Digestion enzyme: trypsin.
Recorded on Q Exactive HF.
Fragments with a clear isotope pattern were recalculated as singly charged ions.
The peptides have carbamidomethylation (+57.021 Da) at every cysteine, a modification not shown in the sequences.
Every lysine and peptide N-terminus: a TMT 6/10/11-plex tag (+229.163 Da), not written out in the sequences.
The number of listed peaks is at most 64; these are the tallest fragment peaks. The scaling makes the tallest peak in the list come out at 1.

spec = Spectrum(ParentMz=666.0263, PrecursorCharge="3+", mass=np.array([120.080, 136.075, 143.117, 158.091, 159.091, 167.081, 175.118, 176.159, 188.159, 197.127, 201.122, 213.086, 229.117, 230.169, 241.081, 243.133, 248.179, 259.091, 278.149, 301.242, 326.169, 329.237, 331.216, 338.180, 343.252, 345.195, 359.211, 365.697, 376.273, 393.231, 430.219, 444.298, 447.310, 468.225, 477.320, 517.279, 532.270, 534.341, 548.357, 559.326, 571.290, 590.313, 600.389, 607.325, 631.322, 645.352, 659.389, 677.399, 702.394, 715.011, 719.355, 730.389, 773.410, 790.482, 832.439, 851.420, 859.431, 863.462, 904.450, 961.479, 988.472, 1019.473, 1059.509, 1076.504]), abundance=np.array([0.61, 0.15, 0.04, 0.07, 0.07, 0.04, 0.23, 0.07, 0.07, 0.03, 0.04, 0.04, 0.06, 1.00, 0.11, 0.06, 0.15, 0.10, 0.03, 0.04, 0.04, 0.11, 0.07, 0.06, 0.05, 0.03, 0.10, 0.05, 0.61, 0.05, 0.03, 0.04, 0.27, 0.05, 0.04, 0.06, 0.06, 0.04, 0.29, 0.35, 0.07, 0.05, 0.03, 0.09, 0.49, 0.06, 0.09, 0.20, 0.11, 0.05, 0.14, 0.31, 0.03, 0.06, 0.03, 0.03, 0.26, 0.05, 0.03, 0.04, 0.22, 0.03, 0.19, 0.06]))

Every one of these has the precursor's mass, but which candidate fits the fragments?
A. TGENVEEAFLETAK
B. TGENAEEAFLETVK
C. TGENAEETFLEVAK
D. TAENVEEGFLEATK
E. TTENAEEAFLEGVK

A, sequence TGENVEEAFLETAK. The b and y ion matches total 12 for A, 4 for B, 5 for C, 8 for D and 2 for E.

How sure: secure, 99%
What each peak is: 120.080 (Imm-F), 201.122 (internal-VE-CO), 229.117 (internal-VE), 230.169 (whole tag), 241.081 (internal-EE-H2O), 243.133 (internal-LE), 259.091 (internal-EE), 331.216 (b1), 376.273 (y1), 447.310 (y2), 517.279 (b3), 548.357 (y3), 631.322 (b4), 659.389 (y4-H2O), 677.399 (y4), 702.394 (a5), 730.389 (b5), 790.482 (y5), 859.431 (b6), 988.472 (b7), 1059.509 (b8)